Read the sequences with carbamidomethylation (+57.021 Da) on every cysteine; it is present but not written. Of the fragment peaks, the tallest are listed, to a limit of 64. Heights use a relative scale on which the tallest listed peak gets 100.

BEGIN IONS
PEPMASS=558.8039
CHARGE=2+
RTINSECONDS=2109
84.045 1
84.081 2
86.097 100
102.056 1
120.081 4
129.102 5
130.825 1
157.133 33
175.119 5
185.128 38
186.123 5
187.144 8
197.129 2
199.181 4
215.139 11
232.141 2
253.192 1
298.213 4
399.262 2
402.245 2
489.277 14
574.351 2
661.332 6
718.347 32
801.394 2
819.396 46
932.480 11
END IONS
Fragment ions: immonium L/I = 86.097 | a2 = 157.133 | y1 = 175.119 | b2 = 185.128 | internal-IT-CO = 187.144 | internal-IT-H2O = 197.129 | internal-IT = 215.139 | y2 = 232.141 | b3 = 298.213 | b4 = 399.262 | y4 = 402.245 | y5 = 489.277 | y7 = 661.332 | y8 = 718.347 | y9 = 819.396 | y10 = 932.480
First choice: ALITGGDSGIGR (prob. 99%)
Molecular formula: C46H81N15O17
Calculated monoisotopic mass: 1115.5935 Da
Share of listed intensity explained: 92%
Backbone bonds with an ion: 8 of 11
Observed mass: 1115.593 Da

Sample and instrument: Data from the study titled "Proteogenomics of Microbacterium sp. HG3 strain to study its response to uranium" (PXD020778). The material is from Microbacterium sp. Experimental condition: strain: HG3. Digest: trypsin. The mass spectrometer was Q Exactive HF.